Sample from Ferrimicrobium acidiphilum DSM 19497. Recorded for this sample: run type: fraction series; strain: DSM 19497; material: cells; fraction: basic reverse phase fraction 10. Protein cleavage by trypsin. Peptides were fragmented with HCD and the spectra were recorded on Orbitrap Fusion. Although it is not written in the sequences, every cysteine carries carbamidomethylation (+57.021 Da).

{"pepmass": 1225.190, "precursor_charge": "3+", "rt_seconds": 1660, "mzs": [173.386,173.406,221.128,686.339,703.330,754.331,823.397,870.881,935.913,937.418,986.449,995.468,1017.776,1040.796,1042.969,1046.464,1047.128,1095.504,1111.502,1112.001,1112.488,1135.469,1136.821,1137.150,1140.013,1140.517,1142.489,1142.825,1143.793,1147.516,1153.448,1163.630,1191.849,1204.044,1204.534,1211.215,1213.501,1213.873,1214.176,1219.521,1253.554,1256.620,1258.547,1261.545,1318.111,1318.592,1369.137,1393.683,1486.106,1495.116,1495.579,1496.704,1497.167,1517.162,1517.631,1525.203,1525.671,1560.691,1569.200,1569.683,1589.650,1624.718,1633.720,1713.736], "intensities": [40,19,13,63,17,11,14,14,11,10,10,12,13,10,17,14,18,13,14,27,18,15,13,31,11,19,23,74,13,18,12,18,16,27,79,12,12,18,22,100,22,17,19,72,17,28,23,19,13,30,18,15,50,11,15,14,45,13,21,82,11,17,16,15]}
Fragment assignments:
mz,ion
686.339,y5
823.397,y6
1095.504,y9
1258.547,y10
703.330,y11(2+)
870.881,y14(2+)
1042.969,y17(2+)
1111.502,y18(2+)
1204.044,y20(2+)
1261.545,y21(2+)
1318.111,y22(2+)
1497.167,y25(2+)
1525.671,y26(2+)
1569.200,y27(2+)
1142.489,y29(3+)
1589.650,b14
1517.162,y26-NH3(2+)
1560.691,y27-NH3(2+)
1624.718,y28-NH3(2+)
1135.469,b10-NH3
1486.106,b26-NH3(2+)
221.128,a2
1219.521,parent-NH3(3+)
1112.001,y18(2+) M+1
1142.825,y29(3+) M+1
Candidate: TFCQSGPCTIN(+0.98)NAHNTESFTFYTGNHPHNYR
Estimated probability: 0.40
Other possibilities: TFCQSGPCTINN(+0.98)AHNTESFTFYTGNHPHNYR [0.20]; TFCQSGPCTINNAHNTESFTFYTGN(+0.98)HPHNYR [0.10]
These differ only in where the modification sits.
Measured neutral mass: 3672.548 Da